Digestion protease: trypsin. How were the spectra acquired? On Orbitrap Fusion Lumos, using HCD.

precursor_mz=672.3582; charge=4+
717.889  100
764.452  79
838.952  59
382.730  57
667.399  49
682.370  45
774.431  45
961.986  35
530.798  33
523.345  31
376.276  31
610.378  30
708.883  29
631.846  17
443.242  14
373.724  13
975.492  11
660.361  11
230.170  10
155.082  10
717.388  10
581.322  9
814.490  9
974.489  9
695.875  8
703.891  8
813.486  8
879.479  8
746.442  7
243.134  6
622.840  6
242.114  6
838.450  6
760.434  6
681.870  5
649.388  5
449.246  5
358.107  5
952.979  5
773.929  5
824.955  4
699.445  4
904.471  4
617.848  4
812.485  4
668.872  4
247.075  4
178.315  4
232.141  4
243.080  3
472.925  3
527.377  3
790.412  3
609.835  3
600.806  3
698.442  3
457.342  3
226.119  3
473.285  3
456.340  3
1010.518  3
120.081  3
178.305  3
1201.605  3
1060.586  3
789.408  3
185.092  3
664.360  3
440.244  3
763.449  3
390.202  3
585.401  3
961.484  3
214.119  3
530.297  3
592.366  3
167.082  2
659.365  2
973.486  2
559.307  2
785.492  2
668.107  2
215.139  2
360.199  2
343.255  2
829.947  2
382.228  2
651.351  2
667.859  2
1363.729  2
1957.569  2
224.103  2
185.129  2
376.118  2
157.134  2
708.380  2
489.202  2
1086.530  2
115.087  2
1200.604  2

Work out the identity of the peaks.
y1 +K(+229.16)	376.276
y2 +F	523.345
y3 +S	610.378
y4 +G	667.399
y5 +P	764.452
y5++	382.730
y6 +D	879.479
y6++	440.244
y7 +M	1010.518
b1 +(+229.16)-C(+57.02)	390.202
b4++ +K(+229.16)PT	473.285
b5 +D	1060.586
b5++	530.798
b6++ +T	581.322
b7++ +T	631.846
b8 +T	1363.729
b8++	682.370
b9++ +A	717.889
b10++ +L	774.431
b11++ +E	838.952
b12++ +M	904.471
b13++ +D	961.986
y3-H2O	592.366
y4-H2O	649.388
y5-H2O	746.442
y5-H2O++	373.724
y16-H2O++	961.484
b7-H2O++	622.840
b9-H2O++	708.883
b11-H2O++	829.947
b13-H2O++	952.979
prec-H2O++++	667.859
prec-NH3++++	668.107
PG internal	155.082
AL-CO internal	157.134
AL internal	185.129
LE-CO internal	215.139
PGS-H2O internal	224.103
PGS internal	242.114
LE internal	243.134
MD internal	247.075
EMD-H2O internal	358.107
EMD internal	376.118
LEMD internal	489.202
immonium F	120.081
whole tag	230.170

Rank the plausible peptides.
- (+229.16)-C(+57.02)K(+229.16)PTDTTTALEMDPGSFK(+229.16), 0.99

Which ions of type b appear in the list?
b1, b4, b5, b6, b7, b8, b9, b10, b11, b12 and b13.

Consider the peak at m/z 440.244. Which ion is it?
The m/z 440.244 peak is y6++, meaning the last 6 residues (DPGSFK), charge 2+.

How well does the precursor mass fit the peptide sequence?
theoretical_mz=672.3563; error=+2.8 ppm.